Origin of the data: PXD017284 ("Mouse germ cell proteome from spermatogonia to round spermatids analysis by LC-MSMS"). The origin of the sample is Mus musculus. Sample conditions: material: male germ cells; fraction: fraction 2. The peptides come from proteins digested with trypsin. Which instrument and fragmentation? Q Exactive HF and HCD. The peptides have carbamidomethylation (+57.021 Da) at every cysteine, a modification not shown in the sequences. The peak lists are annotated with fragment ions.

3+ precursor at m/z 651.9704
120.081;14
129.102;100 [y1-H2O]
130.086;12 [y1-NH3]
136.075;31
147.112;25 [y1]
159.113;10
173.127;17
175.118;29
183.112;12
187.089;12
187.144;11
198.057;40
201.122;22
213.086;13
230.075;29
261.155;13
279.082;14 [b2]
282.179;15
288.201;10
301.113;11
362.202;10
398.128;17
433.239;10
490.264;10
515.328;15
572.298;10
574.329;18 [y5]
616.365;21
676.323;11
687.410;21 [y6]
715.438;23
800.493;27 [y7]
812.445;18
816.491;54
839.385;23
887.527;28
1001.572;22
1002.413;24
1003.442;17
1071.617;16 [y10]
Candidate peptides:
  MM(+15.99)ETMDQGDVIIRPSSK [0.45]
  M(+15.99)METMDQGDVIIRPSSK [0.40]
The fragments leave the site open.
Observed mass: 1952.889 Da